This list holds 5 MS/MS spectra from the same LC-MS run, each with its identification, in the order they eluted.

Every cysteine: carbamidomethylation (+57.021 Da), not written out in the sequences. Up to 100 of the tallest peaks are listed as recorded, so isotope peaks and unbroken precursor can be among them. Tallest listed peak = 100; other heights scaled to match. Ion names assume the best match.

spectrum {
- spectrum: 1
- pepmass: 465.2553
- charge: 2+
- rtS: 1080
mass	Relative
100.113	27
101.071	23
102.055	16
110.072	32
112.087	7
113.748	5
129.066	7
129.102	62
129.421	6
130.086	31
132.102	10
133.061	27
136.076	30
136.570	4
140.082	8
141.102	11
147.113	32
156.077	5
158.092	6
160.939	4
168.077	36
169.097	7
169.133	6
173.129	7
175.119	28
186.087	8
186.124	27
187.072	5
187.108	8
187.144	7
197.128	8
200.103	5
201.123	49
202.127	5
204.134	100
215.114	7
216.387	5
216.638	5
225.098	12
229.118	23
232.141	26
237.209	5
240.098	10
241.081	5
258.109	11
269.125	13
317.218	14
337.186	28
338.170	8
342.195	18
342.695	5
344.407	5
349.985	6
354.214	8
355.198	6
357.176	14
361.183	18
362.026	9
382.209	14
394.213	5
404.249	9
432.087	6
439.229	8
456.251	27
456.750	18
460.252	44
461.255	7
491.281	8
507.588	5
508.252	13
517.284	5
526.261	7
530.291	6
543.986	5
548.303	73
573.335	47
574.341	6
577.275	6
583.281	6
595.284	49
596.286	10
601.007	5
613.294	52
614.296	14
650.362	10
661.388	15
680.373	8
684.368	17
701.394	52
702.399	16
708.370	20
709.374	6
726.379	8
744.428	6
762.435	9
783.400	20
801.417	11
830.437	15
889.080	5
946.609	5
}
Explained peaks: 101.071 [imm(Q)], 102.055 [imm(E)], 112.087 [imm(R-NH3)], 158.092 [y1-NH3], 175.119 [y1], 201.123 [a2], 202.127 [a2 M+1], 215.114 [y2-NH3], 229.118 [b2], 232.141 [y2], 342.195 [y6-H2O++], 342.695 [y6-H2O++ M+1], 357.176 [b3], 361.183 [y3], 456.251 [prec-H2O++], 456.750 [prec-H2O++ M+1], 460.252 [y4], 461.255 [y4 M+1], 573.335 [y5], 574.341 [y5 M+1], 684.368 [y6-NH3], 701.394 [y6], 702.399 [y6 M+1], 830.437 [y7]
Call: VEQIVEGR [very strong]
Mass error: -1.9 ppm | Bonds covered: 7 of 7 | Source protein: Oxygen sensor histidine kinase response regulator DevS/DosS (devS, P9WGK3) | Residues: 38-45 | Species: Mycobacterium tuberculosis

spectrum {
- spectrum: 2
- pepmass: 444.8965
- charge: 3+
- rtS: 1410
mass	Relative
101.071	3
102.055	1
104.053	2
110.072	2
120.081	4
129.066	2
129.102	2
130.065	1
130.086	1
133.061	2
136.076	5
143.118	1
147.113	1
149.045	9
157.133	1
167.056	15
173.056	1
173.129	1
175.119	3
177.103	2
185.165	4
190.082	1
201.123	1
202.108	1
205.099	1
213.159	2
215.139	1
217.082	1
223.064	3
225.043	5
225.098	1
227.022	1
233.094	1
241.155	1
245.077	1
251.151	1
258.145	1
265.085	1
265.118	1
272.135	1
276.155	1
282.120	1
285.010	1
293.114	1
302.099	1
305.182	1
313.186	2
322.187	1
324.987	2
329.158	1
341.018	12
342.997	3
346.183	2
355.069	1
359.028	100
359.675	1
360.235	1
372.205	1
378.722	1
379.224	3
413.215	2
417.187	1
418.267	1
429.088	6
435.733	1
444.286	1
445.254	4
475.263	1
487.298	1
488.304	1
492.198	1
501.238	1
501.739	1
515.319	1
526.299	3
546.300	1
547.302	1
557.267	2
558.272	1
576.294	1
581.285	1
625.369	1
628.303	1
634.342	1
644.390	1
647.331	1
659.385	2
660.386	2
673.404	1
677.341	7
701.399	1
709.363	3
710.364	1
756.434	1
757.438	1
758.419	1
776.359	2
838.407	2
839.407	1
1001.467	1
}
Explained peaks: 102.055 [imm(E)], 129.102 [y1-H2O], 130.086 [y1-NH3], 147.113 [y1], 201.123 [y4-NH3++], 272.135 [b2], 305.182 [y3], 329.158 [b3], 418.267 [y4], 557.267 [b5], 558.272 [b5 M+1], 628.303 [b6], 634.342 [y6], 758.419 [y8-H2O]
Call: RDGIDAASEIASK [strong]
Mass error: -0.3 ppm | Bonds covered: 8 of 12 | Source protein: Transcriptional regulatory protein PdtaR (pdtaR, P9WGM3) | Residues: 71-83 | Species: Mycobacterium tuberculosis
Probable second peptide in the scan: GAGFYEYADGKR, 3+, precursor 445.21. Ions: 129.066 [b2], 175.119 [y1], 360.235 [y3], 475.263 [y4], 546.300 [y5], 709.363 [y6], 838.407 [y7], 1001.467 [y8]

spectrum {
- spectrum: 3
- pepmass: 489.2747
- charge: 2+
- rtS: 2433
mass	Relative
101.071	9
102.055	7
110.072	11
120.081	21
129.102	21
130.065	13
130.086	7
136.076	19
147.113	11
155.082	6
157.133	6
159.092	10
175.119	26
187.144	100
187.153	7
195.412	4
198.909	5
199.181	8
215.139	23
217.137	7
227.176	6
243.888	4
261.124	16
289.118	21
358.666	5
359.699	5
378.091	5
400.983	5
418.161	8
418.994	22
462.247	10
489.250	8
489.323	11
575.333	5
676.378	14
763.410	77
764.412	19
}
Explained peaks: 159.092 [imm(W)], 175.119 [y1], 187.144 [a2], 215.139 [b2], 462.247 [y3], 575.333 [y4], 676.378 [y5], 763.410 [y6], 764.412 [y6 M+1]
Call: TLSTLTWR [very strong]
Mass error: +0.7 ppm | Bonds covered: 5 of 7 | Source protein: Conserved protein (Rv3038c, I6YAZ1) | Residues: 193-200 | Species: Mycobacterium tuberculosis

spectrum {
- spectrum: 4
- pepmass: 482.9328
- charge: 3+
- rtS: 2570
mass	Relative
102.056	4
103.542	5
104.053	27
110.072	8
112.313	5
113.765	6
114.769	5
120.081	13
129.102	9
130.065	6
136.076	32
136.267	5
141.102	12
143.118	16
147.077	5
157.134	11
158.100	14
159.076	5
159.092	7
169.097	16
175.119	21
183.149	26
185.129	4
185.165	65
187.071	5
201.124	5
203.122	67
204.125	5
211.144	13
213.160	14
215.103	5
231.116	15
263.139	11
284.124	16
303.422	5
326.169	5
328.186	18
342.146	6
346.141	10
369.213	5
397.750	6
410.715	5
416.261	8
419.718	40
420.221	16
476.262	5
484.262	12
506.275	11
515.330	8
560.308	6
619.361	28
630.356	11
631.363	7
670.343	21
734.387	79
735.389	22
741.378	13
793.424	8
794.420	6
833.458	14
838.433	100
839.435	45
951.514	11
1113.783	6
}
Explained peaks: 110.072 [imm(H)], 159.092 [imm(W)], 175.119 [y1], 185.165 [a2], 213.160 [b2], 284.124 [internal DAP], 328.186 [b3], 410.715 [y7-H2O++], 419.718 [y7++], 420.221 [y7++ M+1], 476.262 [y8++], 560.308 [y10++], 670.343 [y5], 741.378 [y6], 838.433 [y7], 839.435 [y7 M+1], 951.514 [y8]
Call: LVDAPLPAWTHAR [very strong]
Mass error: -0.9 ppm | Bonds covered: 7 of 12 | Source protein: Probable multifunctional mycocerosic acid synthase membrane-associated Mas (mas, I6Y231) | Residues: 863-875 | Species: Mycobacterium tuberculosis
Probable second peptide in the scan: MVDLMISR, 2+, precursor 482.75. Ions: 231.116 [b2], 346.141 [b3], 506.275 [y4], 619.361 [y5], 734.387 [y6], 833.458 [y7]

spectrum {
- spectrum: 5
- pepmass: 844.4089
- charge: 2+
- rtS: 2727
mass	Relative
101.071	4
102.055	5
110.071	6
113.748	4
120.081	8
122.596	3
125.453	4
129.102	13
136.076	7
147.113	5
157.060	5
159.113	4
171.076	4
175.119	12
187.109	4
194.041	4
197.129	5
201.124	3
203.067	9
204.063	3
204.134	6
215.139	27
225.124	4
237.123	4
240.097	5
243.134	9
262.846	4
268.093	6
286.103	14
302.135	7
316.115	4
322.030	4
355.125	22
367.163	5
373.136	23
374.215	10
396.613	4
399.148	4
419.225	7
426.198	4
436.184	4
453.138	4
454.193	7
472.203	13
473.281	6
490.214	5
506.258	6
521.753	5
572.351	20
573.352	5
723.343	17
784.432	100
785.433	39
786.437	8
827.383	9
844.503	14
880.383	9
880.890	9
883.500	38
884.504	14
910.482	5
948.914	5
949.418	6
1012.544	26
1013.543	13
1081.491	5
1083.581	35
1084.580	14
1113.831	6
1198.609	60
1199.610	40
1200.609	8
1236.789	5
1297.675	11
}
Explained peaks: 102.055 [imm(E)], 159.113 [internal SV-CO], 175.119 [y1], 187.109 [internal SV], 197.129 [internal VP], 203.067 [b2], 286.103 [b3-H2O], 302.135 [internal SVD], 316.115 [internal DAE], 373.136 [b4-H2O], 374.215 [y4], 472.203 [b5-H2O], 473.281 [y5], 490.214 [b5], 572.351 [y6], 573.352 [y6 M+1], 784.432 [y8], 785.433 [y8 M+1], 786.437 [y8 M+2], 883.500 [y9], 884.504 [y9 M+1], 1012.544 [y10], 1013.543 [y10 M+1], 1083.581 [y11], 1084.580 [y11 M+1], 1198.609 [y12], 1199.610 [y12 M+1], 1200.609 [y12 M+2], 1297.675 [y13]
Call: DSTSVDAEVPDVVGAAR [very strong]
Mass error: -1.7 ppm | Bonds covered: 11 of 16 | Source protein: Glutamyl-tRNA(Gln) amidotransferase subunit A (gatA, P9WQA1) | Residues: 239-255 | Species: Mycobacterium tuberculosis

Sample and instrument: Organisms in this study: Homo sapiens and Mycobacterium tuberculosis H37Rv. Proof-of-concept study testing whether pulmonary tuberculosis can be diagnosed from exhaled breath condensate (EBC) by detecting Mycobacterium tuberculosis lipids, lipoarabinomannan and proteins. Label-free proteomics compared individual EBCs from smear-positive adult TB patients and culture- or smear-positive children with healthy adults, healthy children and adults with bacterial pneumonia, and followed some children during anti-TB treatment. Sample details: material: exhaled breath condensate; extract: total protein, trypsin digest. Proteins were cut into peptides with trypsin. Tandem mass spectra were obtained on Q Exactive HF-X.